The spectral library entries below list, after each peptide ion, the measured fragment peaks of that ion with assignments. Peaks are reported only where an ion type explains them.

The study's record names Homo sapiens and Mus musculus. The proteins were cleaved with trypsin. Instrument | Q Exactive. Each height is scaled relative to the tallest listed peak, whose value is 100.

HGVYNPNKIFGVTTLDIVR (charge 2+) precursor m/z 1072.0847
175.119,30 "y_1"
195.088,35 "b_2"
276.144,16 "b_3-H2O"
294.155,44 "b_3"
387.271,34 "y_3"
429.223,13 "a_4"
457.219,31 "b_4"
554.239,10 "b_5-NH3"
571.262,80 "b_5"
765.336,10 "b_7-NH3"
786.958,19 "y_14²⁺"
817.477,12 "y_7"
973.564,31 "y_9"
1003.550,13 "y_18²⁺"
1063.072,23 "parent-H2O²⁺"
1063.579,74 "parent-NH3²⁺"
1120.640,52 "y_10"
1233.717,34 "y_11"
1572.913,100 "y_14"
1686.953,30 "y_15"
1850.025,22 "y_16"
Confidence: 99%

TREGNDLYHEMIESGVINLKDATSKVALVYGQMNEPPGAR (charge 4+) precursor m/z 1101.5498
497.283,79 "y_5"
543.752,16 "b_9²⁺"
608.275,31 "b_10²⁺"
673.794,42 "b_11²⁺"
730.336,32 "b_12²⁺"
740.364,12 "y_7"
794.857,26 "b_13²⁺"
866.887,16 "b_15²⁺"
867.383,20 "b_15²⁺+i"
871.414,20 "y_8"
916.413,45 "b_16²⁺"
934.794,13 "b_25³⁺"
949.432,20 "b_8"
967.809,14 "b_26³⁺"
991.496,24 "b_27³⁺"
999.461,17 "y_9"
1029.187,24 "b_28³⁺"
1056.491,68 "y_10"
1062.218,32 "b_29³⁺"
1086.517,26 "b_9"
1116.575,27 "y_21²⁺"
1219.548,100 "y_11"
1302.970,19 "b_35³⁺"
1318.618,31 "y_12"
1337.657,14 "b_24²⁺"
1431.695,20 "y_13"
1502.741,22 "y_14"
Confidence: 99%

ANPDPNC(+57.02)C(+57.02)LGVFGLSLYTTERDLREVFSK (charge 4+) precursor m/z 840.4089
372.132,9 "internal PNC(+57.02)"
381.140,5 "b_4-NH3"
398.166,5 "b_4"
439.757,34 "y_7²⁺"
532.164,7 "internal PNC(+57.02)C(+57.02)"
584.211,5 "internal PDPNC(+57.02)"
702.270,5 "internal PNC(+57.02)C(+57.02)LG"
721.048,20 "y_18³⁺"
744.245,10 "internal PDPNC(+57.02)C(+57.02)"
822.422,18 "y_13²⁺"
878.510,13 "y_7"
878.963,16 "y_14²⁺"
917.450,5 "b_24³⁺"
922.480,48 "y_15²⁺"
979.017,20 "y_16²⁺"
987.830,42 "y_25³⁺"
988.160,84 "y_25³⁺+i"
999.023,7 "y_17-NH3²⁺"
1007.533,68 "y_17²⁺"
1058.519,18 "y_27³⁺"
1072.568,7 "y_18-NH3²⁺"
1081.068,100 "y_18²⁺"
1099.423,6 "b_10"
1130.608,14 "y_19²⁺"
1150.609,6 "y_20-NH3²⁺"
1159.113,54 "y_20²⁺"
1198.506,5 "b_11"
1215.657,17 "y_21²⁺"
1295.678,9 "y_22²⁺"
1375.683,13 "y_23²⁺"
Confidence: 99%